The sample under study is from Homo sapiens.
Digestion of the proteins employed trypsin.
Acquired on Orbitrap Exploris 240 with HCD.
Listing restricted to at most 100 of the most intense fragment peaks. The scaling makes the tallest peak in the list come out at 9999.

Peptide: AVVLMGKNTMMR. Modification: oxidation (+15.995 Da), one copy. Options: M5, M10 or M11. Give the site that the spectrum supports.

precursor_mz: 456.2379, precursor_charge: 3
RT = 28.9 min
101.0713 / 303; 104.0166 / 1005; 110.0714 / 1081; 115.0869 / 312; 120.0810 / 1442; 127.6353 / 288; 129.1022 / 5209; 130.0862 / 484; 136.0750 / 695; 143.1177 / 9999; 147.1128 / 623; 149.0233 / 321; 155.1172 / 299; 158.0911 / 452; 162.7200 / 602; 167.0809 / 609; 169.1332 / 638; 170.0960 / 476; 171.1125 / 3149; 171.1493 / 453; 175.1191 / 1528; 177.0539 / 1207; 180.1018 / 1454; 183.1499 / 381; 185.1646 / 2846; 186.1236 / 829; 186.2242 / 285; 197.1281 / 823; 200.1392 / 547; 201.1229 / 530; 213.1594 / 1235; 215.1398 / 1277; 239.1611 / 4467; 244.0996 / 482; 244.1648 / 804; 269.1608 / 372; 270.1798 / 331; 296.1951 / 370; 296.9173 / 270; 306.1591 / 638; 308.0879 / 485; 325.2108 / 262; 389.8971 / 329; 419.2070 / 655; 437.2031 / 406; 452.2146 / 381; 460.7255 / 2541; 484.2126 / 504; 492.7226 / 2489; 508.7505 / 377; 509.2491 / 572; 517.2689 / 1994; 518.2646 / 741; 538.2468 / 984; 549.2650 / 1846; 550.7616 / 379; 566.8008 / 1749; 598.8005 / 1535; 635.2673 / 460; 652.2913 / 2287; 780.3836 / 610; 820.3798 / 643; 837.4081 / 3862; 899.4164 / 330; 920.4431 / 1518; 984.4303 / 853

A fit to y4 at 538.2468, y5 at 652.2913 and y7 at 837.4081 is obtained with M5 and not with M10. y4 at 538.2468, y5 at 652.2913 and y7 at 837.4081 will fit M5 but will not fit M11. The position is M5, as in AVVLM(ox)GKNTMMR.

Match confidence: almost certain
Ion assignments: 143.1177 = a2; 158.0911 = y1-17; 171.1125 = b2; 175.1191 = y1; 185.1646 = internal VL-28; 186.1236 = internal GK; 213.1594 = internal VL; 270.1798 = b3; 306.1591 = y2; 419.2070 = y7^2; 437.2031 = y3; 460.7255 = y8-64^2; 484.2126 = y8-17^2; 492.7226 = y8^2; 517.2689 = y9-64^2; 538.2468 = y4; 549.2650 = y9^2; 566.8008 = y10-64^2; 598.8005 = y10^2; 635.2673 = y5-17; 652.2913 = y5; 780.3836 = y6; 820.3798 = y7-17; 837.4081 = y7; 920.4431 = y8-64; 984.4303 = y8